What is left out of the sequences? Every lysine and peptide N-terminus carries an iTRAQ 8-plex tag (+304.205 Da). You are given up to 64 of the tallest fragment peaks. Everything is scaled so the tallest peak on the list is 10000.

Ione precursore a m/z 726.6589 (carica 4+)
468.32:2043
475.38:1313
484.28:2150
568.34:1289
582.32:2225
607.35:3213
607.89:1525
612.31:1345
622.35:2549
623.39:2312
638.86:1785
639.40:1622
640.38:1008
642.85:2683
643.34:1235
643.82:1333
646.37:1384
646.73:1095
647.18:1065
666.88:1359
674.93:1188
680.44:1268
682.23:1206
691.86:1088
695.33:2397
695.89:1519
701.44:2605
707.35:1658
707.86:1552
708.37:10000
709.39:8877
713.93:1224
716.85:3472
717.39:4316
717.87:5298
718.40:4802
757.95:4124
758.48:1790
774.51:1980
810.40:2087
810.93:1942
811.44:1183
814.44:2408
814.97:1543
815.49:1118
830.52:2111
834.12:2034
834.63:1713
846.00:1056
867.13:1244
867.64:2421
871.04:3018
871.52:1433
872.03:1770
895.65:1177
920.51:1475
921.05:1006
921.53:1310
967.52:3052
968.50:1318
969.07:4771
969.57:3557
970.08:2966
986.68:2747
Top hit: VAPEEHPVLLTEAPLNPKANR [90%]
Modifications: only the fixed ones
Chemical formula: C116[13C]14H215N35[15N]2O37
Monoisotopic mass: 2902.6490 Da
Explained intensity: 22%
Backbone bonds with an ion: 10 of 20
Observed mass: 2902.606 Da
Stretches of unproven order: V1-A2, P3-E4, E12-A13, P14-R21
What each peak is: 607.35 y8++, 707.35 y10++, 757.95 y11++, 814.44 y12++, 871.04 y13++, 920.51 y14++, 969.07 y15++, 475.38 b2, 701.44 b4, 830.52 b5, 967.52 b6, 846.00 b13++, 968.50 b6 13C

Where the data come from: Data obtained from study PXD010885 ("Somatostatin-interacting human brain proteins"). The specimen is from Homo sapiens. Affinity capture interactome study identifying human brain proteins that bind somatostatin. Biotinylated SST28, SST14 and a truncated control peptide (SST14Δ7–10) were used as baits on streptavidin beads with frontal lobe extracts from three non-dementia brains; eluates were iTRAQ 8-plex labelled and pooled for relative quantitation. The sample: material: brain frontal lobe extract; clinical group: non-dementia postmortem; extract: streptavidin affinity capture eluate with biotinylated somatostatin peptide baits; mixed baits: SST28, SST14, SST14Δ7–10 control. Proteins were subjected to digestion with trypsin. The peptide ions were fragmented by CID; the mass spectrometer was Orbitrap Fusion ETD. Fragment masses are of low resolution, good to about 0.5 m/z.